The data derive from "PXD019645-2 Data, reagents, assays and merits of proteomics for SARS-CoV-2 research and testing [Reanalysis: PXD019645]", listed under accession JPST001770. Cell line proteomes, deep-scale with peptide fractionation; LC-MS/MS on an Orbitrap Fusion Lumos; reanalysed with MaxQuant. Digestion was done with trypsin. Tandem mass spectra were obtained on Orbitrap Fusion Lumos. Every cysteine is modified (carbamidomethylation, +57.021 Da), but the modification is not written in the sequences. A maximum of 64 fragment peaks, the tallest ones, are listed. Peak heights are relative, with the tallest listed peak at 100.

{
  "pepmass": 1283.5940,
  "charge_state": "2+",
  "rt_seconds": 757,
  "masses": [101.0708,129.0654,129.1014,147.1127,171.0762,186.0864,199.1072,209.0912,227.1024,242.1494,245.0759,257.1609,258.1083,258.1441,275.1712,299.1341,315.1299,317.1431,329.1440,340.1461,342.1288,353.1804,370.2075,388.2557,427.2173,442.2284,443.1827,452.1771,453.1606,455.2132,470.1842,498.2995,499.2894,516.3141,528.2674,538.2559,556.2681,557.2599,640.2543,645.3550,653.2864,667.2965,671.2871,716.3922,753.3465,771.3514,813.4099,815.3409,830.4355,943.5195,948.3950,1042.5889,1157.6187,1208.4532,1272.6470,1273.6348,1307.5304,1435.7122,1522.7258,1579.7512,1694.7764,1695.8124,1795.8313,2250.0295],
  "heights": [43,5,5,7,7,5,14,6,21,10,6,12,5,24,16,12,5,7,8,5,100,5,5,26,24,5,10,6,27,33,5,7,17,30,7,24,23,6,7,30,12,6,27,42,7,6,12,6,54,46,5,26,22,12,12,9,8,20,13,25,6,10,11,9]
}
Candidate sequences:
1. TSQPEDLTDGSYDDVLNAEQLQK, 99%
PTMs: none
Formula: C107H168N28O45
Share of listed intensity explained: 80%
Cleavages seen: 17 of 22
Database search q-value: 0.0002
Measured neutral mass: 2565.173 Da
Residues whose order the peaks leave open: T1-Q3, P4-L7
Marked peaks: imm(Q) (101.0708), y1-H2O (129.1014), y1 (147.1127), b2-H2O (171.0762), NA internal (186.0864), PE-CO internal (199.1072), PE-H2O internal (209.0912), PE internal (227.1024), QL internal (242.1494), ED internal (245.0759), y2-H2O (257.1609), EQ internal (258.1083), y2-NH3 (258.1441), y2 (275.1712), b3-H2O (299.1341), NAE internal (315.1299), b3 (317.1431), AEQ internal (329.1440), PED internal (342.1288), QLQ internal (370.2075), y3 (388.2557), DVLN internal (442.2284), PEDL internal (455.2132), QPED internal (470.1842), y4-H2O (498.2995), y4-NH3 (499.2894), y4 (516.3141), b6-H2O (640.2543), y5 (645.3550), PEDLTD internal (671.2871), y6 (716.3922), b7-H2O (753.3465), b7 (771.3514), y7-NH3 (813.4099), y7 (830.4355), y8 (943.5195), y9 (1042.5889), y10 (1157.6187), y11 (1272.6470), y12 (1435.7122), y13 (1522.7258), y14 (1579.7512), y15 (1694.7764), y16 (1795.8313), y20 (2250.0295)